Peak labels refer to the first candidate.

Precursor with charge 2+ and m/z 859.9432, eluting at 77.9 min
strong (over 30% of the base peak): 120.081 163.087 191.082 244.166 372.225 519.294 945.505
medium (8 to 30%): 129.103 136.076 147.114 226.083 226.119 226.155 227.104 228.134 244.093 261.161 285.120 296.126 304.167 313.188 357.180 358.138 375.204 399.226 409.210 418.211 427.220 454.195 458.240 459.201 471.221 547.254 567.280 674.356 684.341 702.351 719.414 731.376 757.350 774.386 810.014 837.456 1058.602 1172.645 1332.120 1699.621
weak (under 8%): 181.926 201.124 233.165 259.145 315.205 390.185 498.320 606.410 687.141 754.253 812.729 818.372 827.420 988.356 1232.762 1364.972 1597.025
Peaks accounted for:
120.08,imm(F)
129.10,y1-18
147.11,y1
163.09,a1
191.08,b1
201.12,int. SI
226.08,int. NE-18
226.12,int. GAP
226.16,y2-18
227.10,int. PE
228.13,int. LN
233.17,int. IF-28
244.09,int. NE
244.17,y2
261.16,int. IF
304.17,b2
315.21,y3
357.18,int. LNE
358.14,int. NEN
372.23,y4
418.21,b3
427.22,int. LPES
471.22,int. LNEN
519.29,y5
547.25,b4
719.41,y7
757.35,b6-17
774.39,b6
945.51,y9
1058.60,y10
1172.65,y11
Matches:
1) (carb)-FLNENLPESIFGAPK (very strong)
Modifications: carbamylation on the N-terminus
Monoisotopic mass: 1717.8675 Da
Precursor error: +2.5 ppm
Intensity explained: 68%
Backbone bonds with an ion: 12 of 14
Source protein: Splicing factor 3B subunit 3 (SF3B3, Q15393)
Protein positions: 842-856
Organism: Homo sapiens

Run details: The biological source of the sample is Homo sapiens. The sample: clinical group: histologically normal; time: adult; material: monocytes; extract: basic reversed-phase peptide fractionation; method: basic reversed-phase fractionation, LTQ Orbitrap Elite; fraction: 03. Fragmentation type: HCD.